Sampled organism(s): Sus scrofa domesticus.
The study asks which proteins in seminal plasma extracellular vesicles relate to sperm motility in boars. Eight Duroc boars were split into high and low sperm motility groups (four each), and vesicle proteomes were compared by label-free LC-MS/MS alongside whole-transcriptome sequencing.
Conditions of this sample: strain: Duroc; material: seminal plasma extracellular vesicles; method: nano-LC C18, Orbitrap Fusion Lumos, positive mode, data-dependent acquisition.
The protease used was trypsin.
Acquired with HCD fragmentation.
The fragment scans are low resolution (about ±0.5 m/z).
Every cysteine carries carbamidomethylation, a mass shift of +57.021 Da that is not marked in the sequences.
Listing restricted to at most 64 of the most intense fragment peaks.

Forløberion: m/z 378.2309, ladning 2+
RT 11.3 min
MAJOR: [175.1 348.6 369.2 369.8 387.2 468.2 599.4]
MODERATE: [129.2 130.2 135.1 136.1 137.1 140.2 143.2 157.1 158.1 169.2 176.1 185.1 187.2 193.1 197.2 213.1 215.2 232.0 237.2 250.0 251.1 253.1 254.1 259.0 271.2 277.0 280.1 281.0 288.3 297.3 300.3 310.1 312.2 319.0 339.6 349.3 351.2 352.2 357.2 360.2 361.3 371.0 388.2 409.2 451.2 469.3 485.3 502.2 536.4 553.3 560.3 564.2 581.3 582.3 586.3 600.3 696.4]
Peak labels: 157.1 y1-18; 158.1 y1-17; 175.1 y1; 215.2 y2-17; 232.0 y2; 271.2 a3; 360.2 y3; 369.2 precursor-18^2+; 564.2 b6-17; 581.3 b6
Sequence: LQGPKGR
Probability: 30%
Could also be: none of these - 70%
Observed mass: 754.447 Da